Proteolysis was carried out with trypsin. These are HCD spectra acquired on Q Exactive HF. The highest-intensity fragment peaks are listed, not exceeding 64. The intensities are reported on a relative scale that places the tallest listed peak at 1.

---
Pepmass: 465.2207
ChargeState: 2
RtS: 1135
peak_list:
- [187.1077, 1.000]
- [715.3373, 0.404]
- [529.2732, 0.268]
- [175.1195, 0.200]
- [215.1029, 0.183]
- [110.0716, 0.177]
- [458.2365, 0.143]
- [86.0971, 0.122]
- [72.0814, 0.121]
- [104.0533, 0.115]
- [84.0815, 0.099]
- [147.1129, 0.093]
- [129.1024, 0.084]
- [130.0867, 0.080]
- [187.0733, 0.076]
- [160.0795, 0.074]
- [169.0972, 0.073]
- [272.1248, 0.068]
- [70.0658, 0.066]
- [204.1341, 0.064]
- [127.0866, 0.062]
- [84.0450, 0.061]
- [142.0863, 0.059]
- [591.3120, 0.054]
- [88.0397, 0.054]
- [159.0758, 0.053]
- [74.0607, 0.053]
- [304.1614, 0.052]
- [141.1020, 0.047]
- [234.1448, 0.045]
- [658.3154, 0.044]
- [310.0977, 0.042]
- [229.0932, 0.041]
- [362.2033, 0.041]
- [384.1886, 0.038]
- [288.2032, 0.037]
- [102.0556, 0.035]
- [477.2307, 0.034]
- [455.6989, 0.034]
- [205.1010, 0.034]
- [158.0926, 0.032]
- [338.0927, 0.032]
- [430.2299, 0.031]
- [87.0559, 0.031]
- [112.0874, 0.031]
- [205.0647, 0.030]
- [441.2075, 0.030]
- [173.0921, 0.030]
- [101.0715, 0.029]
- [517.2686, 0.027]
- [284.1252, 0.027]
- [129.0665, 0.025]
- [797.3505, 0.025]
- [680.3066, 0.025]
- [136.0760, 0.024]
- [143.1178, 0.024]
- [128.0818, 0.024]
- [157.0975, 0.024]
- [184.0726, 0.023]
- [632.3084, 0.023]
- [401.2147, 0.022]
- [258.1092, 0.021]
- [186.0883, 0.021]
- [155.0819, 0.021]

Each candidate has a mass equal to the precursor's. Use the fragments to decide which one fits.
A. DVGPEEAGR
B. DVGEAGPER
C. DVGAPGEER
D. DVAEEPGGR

Choice B (DVGEAGPER). b and y ions matched: 5 for A, 9 for B, 6 for C and 3 for D.

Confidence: 0.99
Labelled peaks: {"immonium P": 70.07, "immonium V": 72.08, "immonium E-H2O": 84.05, "a(1)+": 88.04, "internal AG-CO": 101.07, "immonium E": 102.06, "immonium R-NH3": 112.09, "internal GP-CO": 127.09, "internal AG": 129.07, "internal VG-CO": 129.10, "internal GP": 155.08, "internal VG": 157.10, "y(1)-NH3+": 158.09, "internal GE-CO": 159.08, "y(1)+": 175.12, "internal GE": 187.07, "a(2)+": 187.11, "b(2)+": 215.10, "internal GEA": 258.11, "b(3)+": 272.12, "internal GPE": 284.13, "y(2)+": 304.16, "y(3)-NH3+": 384.19, "y(3)+": 401.21, "y(4)-NH3+": 441.21, "y(4)+": 458.24, "y(5)+": 529.27, "y(6)+": 658.32, "y(7)+": 715.34}